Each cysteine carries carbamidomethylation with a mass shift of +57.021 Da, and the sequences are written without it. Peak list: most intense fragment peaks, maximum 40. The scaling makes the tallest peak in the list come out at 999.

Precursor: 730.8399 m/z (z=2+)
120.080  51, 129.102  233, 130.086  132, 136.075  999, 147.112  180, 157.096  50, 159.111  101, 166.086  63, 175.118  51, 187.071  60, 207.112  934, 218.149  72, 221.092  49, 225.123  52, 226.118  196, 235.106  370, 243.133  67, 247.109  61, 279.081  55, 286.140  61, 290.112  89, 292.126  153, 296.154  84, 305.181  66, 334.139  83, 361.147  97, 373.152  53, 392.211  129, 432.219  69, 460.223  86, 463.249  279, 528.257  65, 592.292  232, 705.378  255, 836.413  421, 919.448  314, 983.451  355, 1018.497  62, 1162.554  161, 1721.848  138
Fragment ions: {"y1": 147.112, "y2": 218.149, "y3": 305.181, "y4": 392.211, "y5": 463.249, "y6": 592.292, "y7": 705.378, "y8": 836.413, "y9": 983.451, "b2": 235.106, "b3": 292.126, "y1-H2O": 129.102, "y1-NH3": 130.086, "y9-CH4SO": 919.448, "b4-H2O": 361.147, "a2": 207.112, "YG internal": 221.092, "LE-H2O internal": 225.123, "LE internal": 243.133, "VM(ox) internal": 247.109, "M(ox)M internal": 279.081, "SVM(ox) internal": 334.139, "imm Y": 136.075}
Peptide: AYGSVM(ox)MLEASSAK
ID confidence: 0.98
Mods: oxidation on M6; Formula: C61H101N15O22S2; Calculated mass: 1459.6687 Da; Mass error: -2.4 ppm; Explained intensity: 80%; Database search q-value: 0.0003; Precursor neutral mass: 1459.665 Da; Order taken from the database: A1-Y2, S4-V5

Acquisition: The digest was prepared with trypsin. What were the spectra measured on? Q Exactive. Peaks come from MaxQuant's processed lists, in which most multiply charged fragments are given as 1+.